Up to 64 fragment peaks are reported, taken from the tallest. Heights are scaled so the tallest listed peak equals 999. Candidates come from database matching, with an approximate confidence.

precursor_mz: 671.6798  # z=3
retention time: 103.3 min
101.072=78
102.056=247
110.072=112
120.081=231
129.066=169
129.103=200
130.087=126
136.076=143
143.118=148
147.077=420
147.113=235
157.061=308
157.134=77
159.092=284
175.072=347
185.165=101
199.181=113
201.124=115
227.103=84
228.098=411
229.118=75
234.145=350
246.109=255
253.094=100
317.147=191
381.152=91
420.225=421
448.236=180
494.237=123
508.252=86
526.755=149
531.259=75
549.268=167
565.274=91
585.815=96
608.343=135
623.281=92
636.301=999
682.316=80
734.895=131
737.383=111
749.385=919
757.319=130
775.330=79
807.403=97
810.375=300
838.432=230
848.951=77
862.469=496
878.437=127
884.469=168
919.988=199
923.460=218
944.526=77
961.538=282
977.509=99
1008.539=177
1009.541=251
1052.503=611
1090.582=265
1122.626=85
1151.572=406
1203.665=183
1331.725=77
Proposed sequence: SSAAIDHQIEVLLSEWSK
Probability correct: 99%
Competing matches: n/a
Monoisotopic mass: 2012.0215 Da; Error: -1.9 ppm; Bonds covered: 15 of 17; Neutral mass: 2012.018 Da; Stretches of unproven order: I5-D6
Identified fragments: 101.07: imm. Q; 102.06: imm. E; 110.07: imm. H; 129.10: y1-H2O; 130.09: y1-NH3; 147.08: a2; 147.11: y1; 157.06: b2-H2O; 159.09: imm. W; 175.07: b2; 201.12: int(LS); 228.10: b3-H2O; 229.12: int(ID); 234.15: y2; 246.11: b3; 253.09: int(DH); 317.15: b4; 381.15: int(DHQ); 420.23: y3; 494.24: int(IDHQ); 508.25: int(HQIE); 526.76: b10(2+); 531.26: y4-H2O; 549.27: y4; 636.30: y5; 682.32: b7; 734.90: y12(2+); 749.39: y6; 810.38: b8; 848.95: y14(2+); 862.47: y7; 884.47: y15(2+); 919.99: y16(2+); 923.46: b9; 961.54: y8; 1052.50: b10; 1090.58: y9; 1151.57: b11; 1203.67: y10; 1331.73: y11
Likely interfering peptide: EGTIGDMAILGITESFQVK (3+, m/z 670.35): 608.34: y5; 737.38: y6; 775.33: b8; 838.43: y7; 1008.54: y9

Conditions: The sample was taken from Homo sapiens. Sample conditions: material: bladder tissue; method: LC-MS/MS, Q Exactive HF. Ions fragmented via HCD.